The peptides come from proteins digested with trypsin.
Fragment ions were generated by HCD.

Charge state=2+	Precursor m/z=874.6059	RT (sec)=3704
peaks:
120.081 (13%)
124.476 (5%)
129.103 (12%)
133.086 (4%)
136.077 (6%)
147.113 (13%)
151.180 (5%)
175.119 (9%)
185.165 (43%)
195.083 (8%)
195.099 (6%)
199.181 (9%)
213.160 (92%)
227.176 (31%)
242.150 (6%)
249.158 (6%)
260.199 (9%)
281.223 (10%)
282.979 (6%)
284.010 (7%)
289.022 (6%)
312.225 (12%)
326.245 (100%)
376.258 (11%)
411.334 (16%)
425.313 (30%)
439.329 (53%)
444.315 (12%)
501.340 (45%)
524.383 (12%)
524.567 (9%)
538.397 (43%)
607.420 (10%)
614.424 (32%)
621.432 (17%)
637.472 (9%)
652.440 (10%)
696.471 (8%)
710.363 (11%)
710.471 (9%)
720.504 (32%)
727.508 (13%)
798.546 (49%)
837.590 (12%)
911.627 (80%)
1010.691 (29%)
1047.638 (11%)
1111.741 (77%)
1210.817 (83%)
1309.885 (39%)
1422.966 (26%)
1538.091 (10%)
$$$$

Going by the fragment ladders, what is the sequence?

Precursor m/z 874.6059 at 2+ works out to 1747.197 Da neutral mass.

Reading from the C-terminal end, the y series starts at water plus a proton (19.018):
y1 147.113: +128.095 = K
y2 260.199: +113.086 = L/I
y4 444.315: +184.116 = perhaps A + L/I (order unknown)
y5 501.340: +57.025 = G
y6 614.424: +113.084 = L/I
y7 727.508: +113.084 = L/I
y8 798.546: +71.038 = A
y9 911.627: +113.081 = L/I
y10 1010.691: +99.064 = V
y11 1111.741: +101.050 = T
y12 1210.817: +99.076 = V
y13 1309.885: +99.068 = V
y14 1422.966: +113.081 = L/I
The gap from the last y ion to the whole peptide (MH+) is 325.24, which corresponds to residues not identified by this step

b series, read from the N-terminus, beginning at a proton (1.007):
b2 213.160: +212.153 = perhaps L/I + V (order unknown)
b3 326.245: +113.085 = L/I
b4 439.329: +113.084 = L/I
b5 538.397: +99.068 = V
b6 637.472: +99.075 = V
b8 837.590: +200.118 = perhaps L/I + S, or T + V (order unknown)

These singly charged ions give only part of the sequence: {212.153}LLVVTVLALLG{184.116}LK. Each L may be isoleucine.

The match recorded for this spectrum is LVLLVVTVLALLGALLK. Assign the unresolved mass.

212.153 Da is LV, whose residues add up to 212.152.
184.116 Da is AL, whose residues add up to 184.121.
The peptide's calculated mass is 1747.195 Da.

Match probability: 99%
Assigned peaks: 129.103 is y1-H2O, 147.113 is y1, 185.165 is a2, 199.181 is internal-LL-CO, 213.160 is b2, 227.176 is internal-LL, 242.150 is internal-LGA, 260.199 is y2, 326.245 is b3, 411.334 is a4, 425.313 is internal-VLLV, 439.329 is b4, 444.315 is y4, 501.340 is y5, 538.397 is b5, 614.424 is y6, 637.472 is b6, 720.504 is b7-H2O, 727.508 is y7, 798.546 is y8, 837.590 is b8, 911.627 is y9, 1010.691 is y10, 1111.741 is y11, 1210.817 is y12, 1309.885 is y13, 1422.966 is y14